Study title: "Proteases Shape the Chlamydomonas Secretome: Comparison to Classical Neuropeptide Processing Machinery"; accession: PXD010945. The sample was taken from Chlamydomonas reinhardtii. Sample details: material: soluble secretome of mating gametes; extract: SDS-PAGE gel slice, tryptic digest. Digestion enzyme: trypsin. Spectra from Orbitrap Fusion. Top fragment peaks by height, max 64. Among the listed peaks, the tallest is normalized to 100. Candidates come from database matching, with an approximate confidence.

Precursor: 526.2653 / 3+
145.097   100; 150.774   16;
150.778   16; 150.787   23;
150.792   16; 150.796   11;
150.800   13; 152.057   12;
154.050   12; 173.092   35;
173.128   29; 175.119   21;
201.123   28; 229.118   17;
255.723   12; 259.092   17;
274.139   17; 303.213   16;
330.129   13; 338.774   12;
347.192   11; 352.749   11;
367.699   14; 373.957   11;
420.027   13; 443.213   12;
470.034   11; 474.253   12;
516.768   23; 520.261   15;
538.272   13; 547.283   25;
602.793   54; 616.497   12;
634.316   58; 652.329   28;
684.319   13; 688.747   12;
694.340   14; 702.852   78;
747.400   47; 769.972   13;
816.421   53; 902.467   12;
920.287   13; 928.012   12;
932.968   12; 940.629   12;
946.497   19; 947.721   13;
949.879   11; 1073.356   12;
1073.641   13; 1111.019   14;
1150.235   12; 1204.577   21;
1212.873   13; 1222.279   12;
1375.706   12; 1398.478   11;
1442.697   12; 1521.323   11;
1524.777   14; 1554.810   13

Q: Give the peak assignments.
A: a2 145.097; b2 173.092; int(TV-28) 173.128; y1 175.119; int(TV) 201.123; int(VE) 229.118; int(EE) 259.092; b3 274.139; y2 303.213; int(EEA) 330.129; prec-18^3+ 520.261; y9^2+ 538.272; y4 547.283; y10^2+ 602.793; y5 634.316; y11^2+ 652.329; b7-18 684.319; y12-17^2+ 694.340; y12^2+ 702.852; y6 747.400; y8 946.497; y10 1204.577

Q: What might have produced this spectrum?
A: TATVEEAQISDEKR
Estimated confidence: 99%
Could also be: none found

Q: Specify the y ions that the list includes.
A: y1, y2, y4, y5, y6, y8, y9, y10, y11 and y12.

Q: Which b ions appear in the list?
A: b2 and b3.